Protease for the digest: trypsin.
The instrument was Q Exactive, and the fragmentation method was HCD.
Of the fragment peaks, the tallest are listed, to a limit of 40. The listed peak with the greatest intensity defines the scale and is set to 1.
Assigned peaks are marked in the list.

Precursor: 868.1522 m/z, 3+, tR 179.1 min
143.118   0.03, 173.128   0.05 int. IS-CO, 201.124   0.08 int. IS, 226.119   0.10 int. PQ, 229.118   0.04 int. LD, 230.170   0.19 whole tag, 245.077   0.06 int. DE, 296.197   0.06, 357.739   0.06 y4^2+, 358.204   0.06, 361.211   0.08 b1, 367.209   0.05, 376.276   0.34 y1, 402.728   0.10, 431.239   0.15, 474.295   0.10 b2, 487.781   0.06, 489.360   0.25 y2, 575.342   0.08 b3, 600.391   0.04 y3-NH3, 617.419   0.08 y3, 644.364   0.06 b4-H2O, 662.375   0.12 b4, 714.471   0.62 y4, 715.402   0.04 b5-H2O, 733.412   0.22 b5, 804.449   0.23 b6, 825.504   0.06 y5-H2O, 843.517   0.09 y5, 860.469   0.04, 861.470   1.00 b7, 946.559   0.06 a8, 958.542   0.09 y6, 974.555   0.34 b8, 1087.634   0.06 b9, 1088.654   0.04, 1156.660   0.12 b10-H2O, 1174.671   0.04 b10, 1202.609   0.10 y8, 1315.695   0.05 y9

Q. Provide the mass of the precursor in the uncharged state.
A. It comes to 2601.435 Da, via (m/z − 1.00728) × 3.

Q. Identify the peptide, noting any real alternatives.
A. [TMT6plex]-MITSAAGIISLLDEDEPQLK[TMT6plex], high, 99%

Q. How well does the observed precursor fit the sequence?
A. By calculation the m/z is 868.1520, which means an error of +0.3 ppm.

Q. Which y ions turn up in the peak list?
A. y1, y2, y3, y4, y5, y6, y8 and y9.